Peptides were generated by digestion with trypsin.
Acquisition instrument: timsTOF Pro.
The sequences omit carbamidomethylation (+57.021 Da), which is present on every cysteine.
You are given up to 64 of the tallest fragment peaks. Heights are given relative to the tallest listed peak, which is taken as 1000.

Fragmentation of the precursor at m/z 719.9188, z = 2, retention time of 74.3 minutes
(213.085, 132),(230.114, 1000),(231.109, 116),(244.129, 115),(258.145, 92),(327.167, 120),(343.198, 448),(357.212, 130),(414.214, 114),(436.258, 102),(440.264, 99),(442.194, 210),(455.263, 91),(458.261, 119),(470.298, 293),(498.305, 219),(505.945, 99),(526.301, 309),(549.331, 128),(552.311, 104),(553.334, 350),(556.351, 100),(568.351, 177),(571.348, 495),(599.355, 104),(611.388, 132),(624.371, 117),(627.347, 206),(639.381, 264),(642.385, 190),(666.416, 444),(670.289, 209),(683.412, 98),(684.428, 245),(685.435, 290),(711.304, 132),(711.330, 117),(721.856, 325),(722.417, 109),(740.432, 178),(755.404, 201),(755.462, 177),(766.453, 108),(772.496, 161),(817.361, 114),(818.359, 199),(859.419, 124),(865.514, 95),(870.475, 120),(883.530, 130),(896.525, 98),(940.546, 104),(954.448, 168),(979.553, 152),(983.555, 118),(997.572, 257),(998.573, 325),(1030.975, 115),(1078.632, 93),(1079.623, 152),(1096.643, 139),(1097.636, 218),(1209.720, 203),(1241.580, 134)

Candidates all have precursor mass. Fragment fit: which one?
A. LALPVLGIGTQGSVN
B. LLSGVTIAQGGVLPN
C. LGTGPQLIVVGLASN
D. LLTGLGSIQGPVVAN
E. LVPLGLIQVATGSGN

Choose B, LLSGVTIAQGGVLPN.

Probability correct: 0.99
Peak labels:
- y2-NH3, 213.09
- y2, 230.11
- int SGV, 244.13
- int LSG, 258.15
- y3, 343.20
- int LSGV, 357.21
- b5, 470.30
- b6-H2O, 553.33
- b6, 571.35
- b7-H2O, 666.42
- b7, 684.43
- y8, 755.40
- b8, 755.46
- b9-H2O, 865.51
- b9, 883.53
- b10, 940.55
- b11-H2O, 979.55
- b11, 997.57
- b12-H2O, 1078.63
- b12, 1096.64
- b13, 1209.72